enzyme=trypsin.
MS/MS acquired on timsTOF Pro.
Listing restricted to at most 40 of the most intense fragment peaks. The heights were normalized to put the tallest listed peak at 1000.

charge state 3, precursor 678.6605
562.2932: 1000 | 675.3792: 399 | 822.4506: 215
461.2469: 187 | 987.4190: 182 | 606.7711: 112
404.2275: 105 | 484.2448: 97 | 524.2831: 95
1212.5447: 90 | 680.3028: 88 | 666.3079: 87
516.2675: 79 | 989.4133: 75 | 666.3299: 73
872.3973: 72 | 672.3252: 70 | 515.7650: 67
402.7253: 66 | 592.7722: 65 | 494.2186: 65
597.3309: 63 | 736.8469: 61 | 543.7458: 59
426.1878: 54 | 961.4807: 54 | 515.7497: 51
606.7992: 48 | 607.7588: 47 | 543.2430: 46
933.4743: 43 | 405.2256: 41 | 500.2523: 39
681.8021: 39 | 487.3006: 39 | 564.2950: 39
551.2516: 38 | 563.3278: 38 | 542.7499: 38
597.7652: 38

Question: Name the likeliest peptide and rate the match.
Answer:
- RPTEIC[Carbamidomethyl]DDPQFITGGATR (prob. 0.99)

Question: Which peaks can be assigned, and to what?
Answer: 402.73 [y8-18^2]; 404.23 [y4]; 461.25 [y5]; 484.24 [b4]; 494.22 [b8^2]; 515.77 [y10-17^2]; 516.27 [y10-17^2 M+1]; 524.28 [y10^2]; 542.75 [b9^2]; 562.29 [y6]; 597.33 [b5]; 597.77 [b10-18^2]; 606.77 [b10^2]; 675.38 [y7]; 680.30 [b11^2]; 736.85 [b12^2]; 822.45 [y8]; 872.40 [b7]; 933.47 [y9-17]; 987.42 [b8]; 1212.54 [b10]

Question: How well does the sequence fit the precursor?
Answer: The expected m/z is 678.6618, making the error -1.9 ppm.

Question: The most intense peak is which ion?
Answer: The ion y6 accounts for m/z 562.2932: the last 6 residues (TGGATR), charge 1+.

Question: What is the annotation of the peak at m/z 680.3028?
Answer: The ion observed at m/z 680.3028 is b11^2. It represents the first 11 residues (RPTEICDDPQF), charge 2+.